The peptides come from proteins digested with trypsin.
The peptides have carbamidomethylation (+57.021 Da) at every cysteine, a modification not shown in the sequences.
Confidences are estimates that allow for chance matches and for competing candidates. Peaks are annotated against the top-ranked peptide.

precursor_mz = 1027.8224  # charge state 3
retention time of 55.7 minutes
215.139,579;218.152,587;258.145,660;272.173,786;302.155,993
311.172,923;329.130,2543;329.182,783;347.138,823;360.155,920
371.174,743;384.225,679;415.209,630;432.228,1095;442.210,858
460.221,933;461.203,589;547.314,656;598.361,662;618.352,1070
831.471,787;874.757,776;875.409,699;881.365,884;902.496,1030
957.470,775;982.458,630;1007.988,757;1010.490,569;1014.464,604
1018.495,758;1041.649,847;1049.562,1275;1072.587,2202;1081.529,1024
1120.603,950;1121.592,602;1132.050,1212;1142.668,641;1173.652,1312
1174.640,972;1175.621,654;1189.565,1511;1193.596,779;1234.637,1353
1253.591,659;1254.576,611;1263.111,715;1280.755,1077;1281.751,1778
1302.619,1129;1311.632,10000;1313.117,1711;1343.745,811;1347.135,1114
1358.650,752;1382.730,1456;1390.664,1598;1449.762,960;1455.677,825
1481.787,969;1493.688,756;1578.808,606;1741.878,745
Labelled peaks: 1311.632 is y(24)^2; 1390.664 is y(26)^2; 1189.565 is y(22)^2; 1234.637 is y(12); 1049.562 is y(10); 1132.050 is y(21)^2; 1302.619 is y(24)-H2O^2; 1347.135 is y(25)^2; 432.228 is a(5); 618.352 is y(6); 902.496 is y(9); 1081.529 is y(20)^2; 302.155 is b(3); 1449.762 is y(14); 1120.603 is y(11); 460.221 is b(5); 360.155 is internal-PFD; 442.210 is b(5)-H2O; 831.471 is y(8); 329.182 is internal-GLSA; 957.470 is y(18)^2; 1007.988 is y(19)^2; 1741.878 is y(16); 371.174 is b(4)-H2O; 1263.111 is y(23)^2; 258.145 is internal-GLS; 547.314 is y(5); 1254.576 is y(23)-NH3^2; 1578.808 is y(15); 461.203 is internal-PFDT; 218.152 is y(2)
Suggested sequence: MGLSAPFDTFTGDYESKNAFANVASELAK
Estimated probability: 0.99
Modifications: none
Chemical formula: C137H205N33O46S
Calculated monoisotopic mass: 3080.4437 Da
Precursor mass error: +0.5 ppm
Bonds covered: 20 of 28
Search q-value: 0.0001
Neutral mass: 3080.445 Da